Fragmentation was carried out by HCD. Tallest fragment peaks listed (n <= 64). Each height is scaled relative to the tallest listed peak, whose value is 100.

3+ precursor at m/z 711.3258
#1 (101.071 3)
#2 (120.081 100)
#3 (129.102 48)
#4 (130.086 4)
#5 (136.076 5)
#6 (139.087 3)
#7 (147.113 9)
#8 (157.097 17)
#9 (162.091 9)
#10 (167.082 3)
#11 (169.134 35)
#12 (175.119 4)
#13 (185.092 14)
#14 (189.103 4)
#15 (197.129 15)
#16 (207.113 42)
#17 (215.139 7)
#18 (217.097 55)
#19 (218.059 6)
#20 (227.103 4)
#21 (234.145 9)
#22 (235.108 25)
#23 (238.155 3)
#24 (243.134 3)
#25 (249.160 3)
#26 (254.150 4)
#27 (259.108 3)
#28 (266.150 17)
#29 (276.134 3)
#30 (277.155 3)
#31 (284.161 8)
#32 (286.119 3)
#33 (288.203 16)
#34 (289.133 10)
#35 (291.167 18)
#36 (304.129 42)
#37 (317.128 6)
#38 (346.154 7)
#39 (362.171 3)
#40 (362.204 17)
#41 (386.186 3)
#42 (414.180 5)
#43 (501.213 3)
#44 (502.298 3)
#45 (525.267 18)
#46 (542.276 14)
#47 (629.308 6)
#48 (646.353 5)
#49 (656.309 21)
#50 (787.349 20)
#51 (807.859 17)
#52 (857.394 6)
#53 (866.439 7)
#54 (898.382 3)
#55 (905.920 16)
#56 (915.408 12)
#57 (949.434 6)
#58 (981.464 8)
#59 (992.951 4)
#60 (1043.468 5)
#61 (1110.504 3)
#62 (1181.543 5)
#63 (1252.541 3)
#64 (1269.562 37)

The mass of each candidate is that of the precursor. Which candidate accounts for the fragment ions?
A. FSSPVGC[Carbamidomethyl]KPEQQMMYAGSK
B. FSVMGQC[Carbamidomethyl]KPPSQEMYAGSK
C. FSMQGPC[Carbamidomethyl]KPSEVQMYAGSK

It's A: FSSPVGC[Carbamidomethyl]KPEQQMMYAGSK. The number of matched b and y ions is 16 for A, 9 for B and 9 for C.

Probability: 0.99
Peak annotations:
147.113,y(1)
234.145,y(2)
291.167,y(3)
362.204,y(4)
525.267,y(5)
656.309,y(6)
787.349,y(7)
915.408,y(8)
1043.468,y(9)
1269.562,y(11)
807.859,y(14)++
857.394,y(15)++
905.920,y(16)++
949.434,y(17)++
992.951,y(18)++
235.108,b(2)
129.102,y(1)-H2O
130.086,y(1)-NH3
898.382,y(8)-NH3
1252.541,y(11)-NH3
217.097,b(2)-H2O
304.129,b(3)-H2O
207.113,a(2)
157.097,internal VG
167.082,internal SP-H2O
169.134,internal PV-CO
185.092,internal SP
197.129,internal PV
218.059,internal GC[Carbamidomethyl]
227.103,internal PE
254.150,internal PVG
266.150,internal SPV-H2O
284.161,internal SPV
289.133,internal C[Carbamidomethyl]K
317.128,internal VGC[Carbamidomethyl]
346.154,internal GC[Carbamidomethyl]K
386.186,internal C[Carbamidomethyl]KP
414.180,internal PVGC[Carbamidomethyl]
542.276,internal PVGC[Carbamidomethyl]K
101.071,imm(Q)
120.081,imm(F)
136.076,imm(Y)